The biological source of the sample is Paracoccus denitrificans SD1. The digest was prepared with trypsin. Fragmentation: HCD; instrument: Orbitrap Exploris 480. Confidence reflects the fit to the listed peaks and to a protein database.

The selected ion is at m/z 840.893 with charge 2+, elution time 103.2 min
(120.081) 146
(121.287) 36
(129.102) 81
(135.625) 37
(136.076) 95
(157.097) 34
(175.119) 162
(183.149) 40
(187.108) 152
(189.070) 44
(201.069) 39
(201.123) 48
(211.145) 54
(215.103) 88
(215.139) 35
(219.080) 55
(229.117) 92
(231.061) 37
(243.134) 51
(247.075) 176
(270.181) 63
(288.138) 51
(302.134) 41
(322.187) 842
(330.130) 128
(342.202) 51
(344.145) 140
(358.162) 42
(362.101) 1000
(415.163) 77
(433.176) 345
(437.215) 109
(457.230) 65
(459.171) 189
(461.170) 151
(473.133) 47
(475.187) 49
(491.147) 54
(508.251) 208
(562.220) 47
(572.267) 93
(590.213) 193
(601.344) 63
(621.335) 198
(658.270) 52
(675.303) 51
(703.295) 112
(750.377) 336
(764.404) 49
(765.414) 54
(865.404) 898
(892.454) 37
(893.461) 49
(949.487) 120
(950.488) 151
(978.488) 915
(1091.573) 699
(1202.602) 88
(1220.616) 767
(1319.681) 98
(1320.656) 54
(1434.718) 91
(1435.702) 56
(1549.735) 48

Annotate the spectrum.
175.12 y(1) +R | 322.19 y(2) +F | 437.22 y(3) +D | 508.25 y(4) +A | 621.34 y(5) +I | 750.38 y(6) +E | 865.40 y(7) +D | 978.49 y(8) +L | 1091.57 y(9) +L | 1220.62 y(10) +E | 1319.68 y(11) +V | 1434.72 y(12) +D | 1549.74 y(13) +D | 247.08 b(2) +MD | 362.10 b(3) +D | 461.17 b(4) +V | 590.21 b(5) +E | 703.30 b(6) +L | 1202.60 y(10)-H2O | 219.08 a(2) | 433.18 a(4) | 562.22 a(5) | 675.30 a(6) | 187.11 int DV-CO | 201.12 int VE-CO | 215.10 int DV | 215.14 int EL-CO | 229.12 int VE | 231.06 int DD | 243.13 int EL | 330.13 int DDV | 342.20 int VEL | 344.15 int DVE | 358.16 int LDE | 457.23 int DVEL | 459.17 int DDVE | 120.08 imm F

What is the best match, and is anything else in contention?
  MDDVELLDEIADFR, almost certain

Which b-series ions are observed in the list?
b2, b3, b4, b5 and b6.

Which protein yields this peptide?
Glutamate--tRNA ligase 2 (gltX2, A1B8E0), residues 318 to 331.

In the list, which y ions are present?
y1, y2, y3, y4, y5, y6, y7, y8, y9, y10, y11, y12 and y13.

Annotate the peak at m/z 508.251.
At m/z 508.251 the ion is y(4), which denotes the last 4 residues (ADFR), charge 1+.